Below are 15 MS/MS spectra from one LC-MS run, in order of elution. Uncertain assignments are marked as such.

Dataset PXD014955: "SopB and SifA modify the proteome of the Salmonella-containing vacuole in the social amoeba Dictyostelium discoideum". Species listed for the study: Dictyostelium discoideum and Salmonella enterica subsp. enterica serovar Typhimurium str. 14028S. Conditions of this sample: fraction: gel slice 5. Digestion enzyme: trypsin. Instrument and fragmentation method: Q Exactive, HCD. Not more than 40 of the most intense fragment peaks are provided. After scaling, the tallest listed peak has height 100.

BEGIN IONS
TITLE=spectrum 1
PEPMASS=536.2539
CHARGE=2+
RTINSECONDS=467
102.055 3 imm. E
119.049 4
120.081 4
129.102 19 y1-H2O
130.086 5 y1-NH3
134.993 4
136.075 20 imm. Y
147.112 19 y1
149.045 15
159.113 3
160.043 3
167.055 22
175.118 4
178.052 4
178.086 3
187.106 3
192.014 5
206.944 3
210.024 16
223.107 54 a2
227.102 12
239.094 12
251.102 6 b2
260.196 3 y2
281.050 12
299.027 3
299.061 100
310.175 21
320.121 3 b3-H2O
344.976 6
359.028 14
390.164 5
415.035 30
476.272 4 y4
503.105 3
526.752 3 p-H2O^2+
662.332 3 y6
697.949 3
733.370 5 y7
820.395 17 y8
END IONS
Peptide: SYSAADSEIK with an M+1 precursor - confident, 99%
Monoisotopic mass: 1069.4928 Da; Explained intensity: 34%; Organism: Dictyostelium discoideum

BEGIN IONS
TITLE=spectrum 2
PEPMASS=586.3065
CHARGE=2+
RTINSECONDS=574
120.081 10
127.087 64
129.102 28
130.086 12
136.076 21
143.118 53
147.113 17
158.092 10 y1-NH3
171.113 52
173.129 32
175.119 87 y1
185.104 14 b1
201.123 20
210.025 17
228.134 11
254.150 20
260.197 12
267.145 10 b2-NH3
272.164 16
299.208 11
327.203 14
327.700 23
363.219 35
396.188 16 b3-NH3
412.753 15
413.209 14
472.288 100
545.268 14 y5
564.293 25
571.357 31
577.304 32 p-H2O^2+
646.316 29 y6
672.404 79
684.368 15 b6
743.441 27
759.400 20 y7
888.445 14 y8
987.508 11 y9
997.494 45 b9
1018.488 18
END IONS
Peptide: (fo)-RVEITGPTDR - probable, 85%
Monoisotopic mass: 1170.5993 Da; Explained intensity: 29%; Organism: Dictyostelium discoideum

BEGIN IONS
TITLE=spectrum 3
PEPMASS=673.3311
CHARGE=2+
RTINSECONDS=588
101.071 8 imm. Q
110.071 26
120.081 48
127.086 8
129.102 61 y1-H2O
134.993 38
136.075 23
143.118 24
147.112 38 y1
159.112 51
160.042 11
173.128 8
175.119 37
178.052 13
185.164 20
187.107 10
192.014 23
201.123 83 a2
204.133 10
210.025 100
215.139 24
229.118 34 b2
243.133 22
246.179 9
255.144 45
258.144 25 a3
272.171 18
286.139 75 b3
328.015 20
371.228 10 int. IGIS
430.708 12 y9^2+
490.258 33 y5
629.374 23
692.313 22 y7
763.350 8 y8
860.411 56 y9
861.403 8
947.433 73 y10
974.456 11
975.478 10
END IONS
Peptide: DIGISPASN(deam)GTGQK - probable, 95%
Monoisotopic mass: 1344.6521 Da; Explained intensity: 46%; Organism: Dictyostelium discoideum

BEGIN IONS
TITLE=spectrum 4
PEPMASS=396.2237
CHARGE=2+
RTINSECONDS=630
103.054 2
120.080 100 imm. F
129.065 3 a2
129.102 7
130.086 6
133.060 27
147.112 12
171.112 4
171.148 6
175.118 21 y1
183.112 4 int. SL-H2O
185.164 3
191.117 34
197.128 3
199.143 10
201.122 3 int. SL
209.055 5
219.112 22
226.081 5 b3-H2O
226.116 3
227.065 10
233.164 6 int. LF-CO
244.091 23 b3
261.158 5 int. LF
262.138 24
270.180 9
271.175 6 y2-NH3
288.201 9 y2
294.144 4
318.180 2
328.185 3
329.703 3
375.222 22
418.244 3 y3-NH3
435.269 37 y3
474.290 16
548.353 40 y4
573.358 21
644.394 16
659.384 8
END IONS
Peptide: (fo)-AGSLFIR - likely, 70%; or AGS(fo)LFIR - unlikely, 15%
The fragments leave the site open.
Organism: Salmonella enterica

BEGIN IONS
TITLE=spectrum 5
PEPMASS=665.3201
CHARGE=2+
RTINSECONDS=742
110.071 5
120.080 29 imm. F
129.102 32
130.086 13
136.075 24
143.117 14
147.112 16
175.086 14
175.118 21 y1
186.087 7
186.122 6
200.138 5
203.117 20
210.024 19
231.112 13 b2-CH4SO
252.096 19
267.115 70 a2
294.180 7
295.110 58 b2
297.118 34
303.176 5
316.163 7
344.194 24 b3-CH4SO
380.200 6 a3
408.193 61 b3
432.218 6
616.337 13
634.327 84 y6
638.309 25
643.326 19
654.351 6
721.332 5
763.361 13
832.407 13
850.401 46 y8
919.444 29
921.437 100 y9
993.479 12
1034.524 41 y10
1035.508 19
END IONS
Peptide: M(ox)FIASEPGAFSR with an M+1 precursor - confident, 99%
Monoisotopic mass: 1327.6231 Da; Explained intensity: 57%; Organism: Dictyostelium discoideum

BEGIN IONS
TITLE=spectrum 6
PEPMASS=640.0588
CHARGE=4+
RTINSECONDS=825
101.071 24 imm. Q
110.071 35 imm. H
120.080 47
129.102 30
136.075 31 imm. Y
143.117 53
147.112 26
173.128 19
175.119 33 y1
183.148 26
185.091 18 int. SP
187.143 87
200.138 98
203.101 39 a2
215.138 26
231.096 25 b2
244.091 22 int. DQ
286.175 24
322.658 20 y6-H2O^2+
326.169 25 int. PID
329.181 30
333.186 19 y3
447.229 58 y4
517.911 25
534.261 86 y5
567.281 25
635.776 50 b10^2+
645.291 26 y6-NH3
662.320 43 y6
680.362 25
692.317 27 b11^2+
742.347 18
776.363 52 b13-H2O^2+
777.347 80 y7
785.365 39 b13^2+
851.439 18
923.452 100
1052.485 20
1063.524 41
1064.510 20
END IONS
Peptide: TEM(ox)VDYHQLHLVSPIDQSNASR with an M+1 precursor - probable, 90%
Monoisotopic mass: 2555.2075 Da; Explained intensity: 50%; Organism: Dictyostelium discoideum

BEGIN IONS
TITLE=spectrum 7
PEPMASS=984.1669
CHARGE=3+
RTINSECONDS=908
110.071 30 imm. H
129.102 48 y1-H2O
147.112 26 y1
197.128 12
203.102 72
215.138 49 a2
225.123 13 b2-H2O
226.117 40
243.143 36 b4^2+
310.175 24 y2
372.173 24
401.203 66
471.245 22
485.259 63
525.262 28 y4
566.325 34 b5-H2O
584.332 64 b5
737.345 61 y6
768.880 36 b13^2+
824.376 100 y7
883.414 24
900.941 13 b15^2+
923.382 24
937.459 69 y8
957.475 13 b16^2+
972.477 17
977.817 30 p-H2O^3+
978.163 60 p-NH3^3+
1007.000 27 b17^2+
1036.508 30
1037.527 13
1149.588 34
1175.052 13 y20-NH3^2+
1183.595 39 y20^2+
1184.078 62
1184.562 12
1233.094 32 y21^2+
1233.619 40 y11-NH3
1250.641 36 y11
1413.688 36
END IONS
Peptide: EINKVETDQLTHQYTLVISPDNTYK with an M+1 precursor - confident, 99%
Monoisotopic mass: 2948.4767 Da; Explained intensity: 63%; Organism: Dictyostelium discoideum

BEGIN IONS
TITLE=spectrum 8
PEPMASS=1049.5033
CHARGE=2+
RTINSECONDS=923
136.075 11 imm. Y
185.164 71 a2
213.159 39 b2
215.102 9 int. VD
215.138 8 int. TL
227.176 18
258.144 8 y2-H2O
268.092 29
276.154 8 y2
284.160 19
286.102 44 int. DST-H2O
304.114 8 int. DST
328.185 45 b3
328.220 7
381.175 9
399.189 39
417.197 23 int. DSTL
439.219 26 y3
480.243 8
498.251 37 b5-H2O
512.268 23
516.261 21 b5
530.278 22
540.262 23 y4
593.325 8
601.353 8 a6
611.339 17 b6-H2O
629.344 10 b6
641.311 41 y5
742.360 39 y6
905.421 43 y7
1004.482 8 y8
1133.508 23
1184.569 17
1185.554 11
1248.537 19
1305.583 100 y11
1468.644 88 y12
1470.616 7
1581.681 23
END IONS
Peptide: LVDSTLYGDEVYTTTYEK with an M+1 precursor - confident, 99%
Monoisotopic mass: 2095.9837 Da; Explained intensity: 72%; Organism: Dictyostelium discoideum

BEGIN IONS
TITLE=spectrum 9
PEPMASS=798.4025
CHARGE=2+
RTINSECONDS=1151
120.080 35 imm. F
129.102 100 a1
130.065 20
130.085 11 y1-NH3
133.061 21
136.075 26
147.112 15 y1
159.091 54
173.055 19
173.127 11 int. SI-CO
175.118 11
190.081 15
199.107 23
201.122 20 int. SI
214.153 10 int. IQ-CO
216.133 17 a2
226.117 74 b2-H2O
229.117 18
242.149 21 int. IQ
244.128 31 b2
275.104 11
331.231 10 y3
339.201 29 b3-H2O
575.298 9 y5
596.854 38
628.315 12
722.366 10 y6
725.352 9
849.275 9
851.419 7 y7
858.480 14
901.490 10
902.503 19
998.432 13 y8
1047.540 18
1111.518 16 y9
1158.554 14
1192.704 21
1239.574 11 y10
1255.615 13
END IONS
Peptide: (cam)-VSIQLM(ox)EFEDALK - likely, 65%

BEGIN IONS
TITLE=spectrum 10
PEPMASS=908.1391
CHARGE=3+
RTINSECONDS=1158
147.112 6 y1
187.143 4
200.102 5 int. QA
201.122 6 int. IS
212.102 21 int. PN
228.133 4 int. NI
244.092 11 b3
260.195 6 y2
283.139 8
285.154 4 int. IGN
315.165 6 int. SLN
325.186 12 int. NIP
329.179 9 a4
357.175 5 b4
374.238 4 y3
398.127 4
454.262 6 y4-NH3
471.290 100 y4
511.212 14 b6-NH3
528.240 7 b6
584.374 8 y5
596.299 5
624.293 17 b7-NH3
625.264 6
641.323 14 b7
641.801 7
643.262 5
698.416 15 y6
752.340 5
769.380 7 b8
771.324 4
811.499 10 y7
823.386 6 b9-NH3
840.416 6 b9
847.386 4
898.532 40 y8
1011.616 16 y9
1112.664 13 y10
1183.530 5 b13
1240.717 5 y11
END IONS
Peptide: AGDIGNIQAN(deam)GGNVEAQTISLNIPNIK - likely, 70%; or AGDIGNIQANGGN(deam)VEAQTISLNIPNIK - unlikely, 20%
The fragments leave the site open.
Organism: Dictyostelium discoideum

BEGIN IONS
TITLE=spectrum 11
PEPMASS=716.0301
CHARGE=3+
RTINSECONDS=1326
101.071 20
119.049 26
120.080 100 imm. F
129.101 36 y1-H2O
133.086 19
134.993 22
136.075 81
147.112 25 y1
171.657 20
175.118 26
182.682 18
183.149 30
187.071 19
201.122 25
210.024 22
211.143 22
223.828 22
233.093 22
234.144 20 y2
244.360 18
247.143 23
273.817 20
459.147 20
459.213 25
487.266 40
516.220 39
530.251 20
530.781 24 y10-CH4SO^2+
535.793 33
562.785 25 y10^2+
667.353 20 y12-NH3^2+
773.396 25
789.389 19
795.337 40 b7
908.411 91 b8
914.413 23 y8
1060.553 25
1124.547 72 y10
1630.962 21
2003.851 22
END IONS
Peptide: EHGLGDWILPITM(ox)GFVESK with an M+1 precursor - probable, 85%
Monoisotopic mass: 2144.0612 Da; Explained intensity: 39%; Organism: Dictyostelium discoideum

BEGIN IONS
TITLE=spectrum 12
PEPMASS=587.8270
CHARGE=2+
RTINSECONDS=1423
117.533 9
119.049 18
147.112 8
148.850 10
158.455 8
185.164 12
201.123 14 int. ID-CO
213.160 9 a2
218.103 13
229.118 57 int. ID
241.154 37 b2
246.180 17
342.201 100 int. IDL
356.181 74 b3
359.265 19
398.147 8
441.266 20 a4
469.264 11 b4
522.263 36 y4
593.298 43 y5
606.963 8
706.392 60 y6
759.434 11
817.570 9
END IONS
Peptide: (fo)-VIDLLAPYSR - probable, 85%
Monoisotopic mass: 1173.6394 Da; Explained intensity: 75%; Organism: Dictyostelium discoideum

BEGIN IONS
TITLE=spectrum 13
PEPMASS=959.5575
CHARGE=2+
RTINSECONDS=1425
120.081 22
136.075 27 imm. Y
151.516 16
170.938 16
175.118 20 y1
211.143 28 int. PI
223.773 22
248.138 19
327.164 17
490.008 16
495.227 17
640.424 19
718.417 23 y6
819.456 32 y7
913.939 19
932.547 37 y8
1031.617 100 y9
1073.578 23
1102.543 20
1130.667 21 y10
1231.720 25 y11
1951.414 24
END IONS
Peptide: VSIGSLETVVLTGYPILR with an M+1 precursor - probable, 90%
Monoisotopic mass: 1916.0983 Da; Explained intensity: 55%; Organism: Dictyostelium discoideum

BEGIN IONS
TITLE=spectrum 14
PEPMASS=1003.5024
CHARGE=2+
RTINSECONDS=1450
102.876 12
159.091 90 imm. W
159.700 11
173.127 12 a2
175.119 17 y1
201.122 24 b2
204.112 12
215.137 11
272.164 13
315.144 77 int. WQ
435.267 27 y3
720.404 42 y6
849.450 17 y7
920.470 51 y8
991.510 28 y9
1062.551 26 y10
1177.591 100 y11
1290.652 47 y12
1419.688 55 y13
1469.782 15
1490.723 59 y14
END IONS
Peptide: TVWQAEIDAAAEGIDFLR with an M+1 precursor - confident, 98%
Monoisotopic mass: 2003.9953 Da; Explained intensity: 90%; Organism: Dictyostelium discoideum

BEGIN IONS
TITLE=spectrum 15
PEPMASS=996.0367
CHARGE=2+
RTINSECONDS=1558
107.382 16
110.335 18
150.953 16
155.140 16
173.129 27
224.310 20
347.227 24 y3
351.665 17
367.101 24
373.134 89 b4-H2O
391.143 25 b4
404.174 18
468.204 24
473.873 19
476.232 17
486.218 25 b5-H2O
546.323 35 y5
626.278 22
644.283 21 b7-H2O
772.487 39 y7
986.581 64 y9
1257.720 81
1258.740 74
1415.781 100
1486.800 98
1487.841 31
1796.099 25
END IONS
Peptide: STDSIASAGTIVDLIAQSLK with an M+1 precursor - probable, 90%
Monoisotopic mass: 1989.0630 Da; Explained intensity: 33%; Organism: Dictyostelium discoideum